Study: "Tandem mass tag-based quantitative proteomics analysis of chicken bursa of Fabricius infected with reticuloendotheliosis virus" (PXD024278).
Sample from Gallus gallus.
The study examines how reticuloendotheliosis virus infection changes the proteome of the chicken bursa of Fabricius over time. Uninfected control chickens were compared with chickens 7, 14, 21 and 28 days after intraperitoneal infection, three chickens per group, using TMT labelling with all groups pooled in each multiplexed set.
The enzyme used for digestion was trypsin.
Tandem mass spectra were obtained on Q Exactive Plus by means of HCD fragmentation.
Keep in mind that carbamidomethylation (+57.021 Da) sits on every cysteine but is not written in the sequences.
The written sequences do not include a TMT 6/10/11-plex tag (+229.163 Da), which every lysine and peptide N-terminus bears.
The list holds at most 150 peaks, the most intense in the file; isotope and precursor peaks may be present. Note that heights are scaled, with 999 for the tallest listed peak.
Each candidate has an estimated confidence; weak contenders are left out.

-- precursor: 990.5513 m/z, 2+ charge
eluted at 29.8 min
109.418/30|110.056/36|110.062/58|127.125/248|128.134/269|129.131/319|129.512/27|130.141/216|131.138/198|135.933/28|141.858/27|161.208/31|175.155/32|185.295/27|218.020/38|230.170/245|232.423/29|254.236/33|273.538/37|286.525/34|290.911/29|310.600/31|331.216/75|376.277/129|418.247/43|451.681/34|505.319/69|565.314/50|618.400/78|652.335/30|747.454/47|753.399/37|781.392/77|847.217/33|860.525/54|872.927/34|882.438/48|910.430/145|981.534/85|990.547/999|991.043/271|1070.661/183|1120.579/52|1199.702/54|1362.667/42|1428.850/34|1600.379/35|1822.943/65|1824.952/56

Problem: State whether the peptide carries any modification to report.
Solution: No, there is none to report.

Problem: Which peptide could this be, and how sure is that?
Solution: TSFSEEPILELEK 99%

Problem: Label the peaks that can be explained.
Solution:
- 127.13: tag reporter
- 128.13: tag reporter
- 129.13: tag reporter
- 130.14: tag reporter
- 131.14: tag reporter
- 230.17: cleaved tag
- 331.22: b1
- 376.28: y1
- 418.25: b2
- 505.32: y2
- 565.31: b3
- 618.40: y3
- 753.40: a5
- 781.39: b5
- 860.53: y5
- 882.44: a6
- 910.43: b6
- 981.53: parent-H2O^2+
- 990.55: parent^2+
- 991.04: parent^2+ isotope
- 1070.66: y7
- 1120.58: b8
- 1199.70: y8

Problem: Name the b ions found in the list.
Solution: b1, b2, b3, b5, b6 and b8.

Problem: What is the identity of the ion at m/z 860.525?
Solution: The peak at m/z 860.525 is assigned to y5, which represents the last 5 residues (LELEK), charge 1+.